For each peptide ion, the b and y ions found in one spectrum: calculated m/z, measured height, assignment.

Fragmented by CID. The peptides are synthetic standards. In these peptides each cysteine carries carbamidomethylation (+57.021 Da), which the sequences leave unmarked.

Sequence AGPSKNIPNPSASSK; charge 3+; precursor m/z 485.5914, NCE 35
147.113, 1 [y1] | 161.092, 1 [y3++] | 221.126, 1 [b5++]
226.119, 1 [b3] | 234.145, 1 [y2] | 240.127, 1 [y5++]
278.148, 1 [b6++] | 288.653, 26 [y6++] | 313.151, 2 [b4]
321.177, 23 [y3] | 334.690, 5 [b7++] | 345.674, 1 [y7++]
383.216, 10 [b8++] | 392.214, 3 [y4] | 394.201, 100 [y8++]
440.238, 37 [b9++] | 441.246, 2 [b5] | 450.743, 2 [y9++]
479.246, 10 [y5] | 507.764, 1 [y10++] | 532.280, 2 [b11++]
555.289, 2 [b6] | 567.799, 1 [b12++] | 571.812, 6 [y11++]
576.299, 55 [y6] | 611.315, 1 [b13++] | 615.328, 12 [y12++]
654.831, 3 [b14++] | 663.854, 30 [y13++] | 668.373, 49 [b7]
690.342, 12 [y7] | 692.365, 4 [y14++] | 765.425, 1 [b8]
787.394, 14 [y8] | 879.468, 8 [b9] | 900.479, 1 [y9]
1014.521, 1 [y10]

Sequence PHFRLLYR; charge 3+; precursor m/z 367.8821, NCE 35
169.595, 1 [y2++] | 175.119, 1 [y1] | 226.137, 1 [y3++]
235.119, 22 [b2] | 269.648, 2 [b4++] | 282.679, 1 [y4++]
326.190, 1 [b5++] | 338.182, 3 [y2] | 360.729, 2 [y5++]
382.732, 2 [b6++] | 434.264, 100 [y6++] | 451.266, 1 [y3]
464.264, 1 [b7++] | 538.288, 1 [b4] | 564.350, 2 [y4]
651.373, 1 [b5] | 720.452, 1 [y5] | 764.457, 1 [b6]

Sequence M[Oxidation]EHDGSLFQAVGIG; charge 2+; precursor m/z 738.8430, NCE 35
246.145, 1 [y3] | 277.085, 1 [b2] | 345.213, 2 [y4]
393.658, 1 [b7++] | 414.144, 1 [b3] | 416.250, 1 [y5]
467.192, 1 [b8++] | 529.171, 1 [b4] | 531.221, 2 [b9++]
544.309, 3 [y6] | 566.740, 16 [b10++] | 586.193, 1 [b5]
600.804, 1 [y12++] | 616.274, 34 [b11++] | 644.785, 40 [b12++]
673.225, 1 [b6] | 691.377, 2 [y7] | 701.327, 100 [b13++]
786.309, 2 [b7] | 804.461, 1 [y8] | 891.493, 1 [y9]
933.377, 5 [b8] | 948.515, 1 [y10] | 1061.436, 6 [b9]
1063.542, 1 [y11] | 1132.473, 7 [b10] | 1200.601, 1 [y12]
1231.541, 12 [b11] | 1288.563, 4 [b12]

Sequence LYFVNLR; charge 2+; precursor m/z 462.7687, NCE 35
175.119, 1 [y1] | 251.161, 1 [y4++] | 277.155, 35 [b2]
288.203, 2 [y2] | 324.695, 3 [y5++] | 402.246, 7 [y3]
406.227, 2 [y6++] | 424.223, 9 [b3] | 501.314, 14 [y4]
523.292, 3 [b4] | 637.334, 1 [b5] | 648.383, 100 [y5]
750.419, 1 [b6] | 811.446, 4 [y6]